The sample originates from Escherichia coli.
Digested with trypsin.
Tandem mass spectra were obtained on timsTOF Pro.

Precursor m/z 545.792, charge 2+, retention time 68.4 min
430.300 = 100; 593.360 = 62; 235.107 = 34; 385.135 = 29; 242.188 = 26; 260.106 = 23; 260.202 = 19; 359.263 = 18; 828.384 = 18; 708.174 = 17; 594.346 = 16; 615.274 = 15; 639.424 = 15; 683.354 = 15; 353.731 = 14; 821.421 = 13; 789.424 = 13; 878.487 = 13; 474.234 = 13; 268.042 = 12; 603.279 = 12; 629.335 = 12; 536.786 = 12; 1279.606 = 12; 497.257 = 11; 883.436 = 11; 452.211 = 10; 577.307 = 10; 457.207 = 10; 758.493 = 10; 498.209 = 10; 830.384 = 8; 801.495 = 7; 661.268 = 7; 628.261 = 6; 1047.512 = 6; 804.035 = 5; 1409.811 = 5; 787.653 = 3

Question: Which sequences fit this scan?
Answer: (pyro)-QTGDLYAVLK, probability 99%

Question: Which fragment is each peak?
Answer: 260.202 -> y2, 359.263 -> y3, 430.300 -> y4, 593.360 -> y5, 353.731 -> y6++, 878.487 -> y8, 385.135 -> b4, 498.209 -> b5, 661.268 -> b6, 536.786 -> precursor-H2O++, 235.107 -> internal-YA

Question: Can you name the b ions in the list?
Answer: b4, b5 and b6.

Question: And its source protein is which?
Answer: Curved DNA-binding protein (cbpA, Q7AFV7), residues 263 to 272.

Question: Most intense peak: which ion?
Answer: Identity of m/z 430.300: y4 - the last 4 residues (AVLK), charge 1+.

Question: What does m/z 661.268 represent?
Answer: The peak at m/z 661.268 is b6: the first 6 residues (QTGDLY), charge 1+.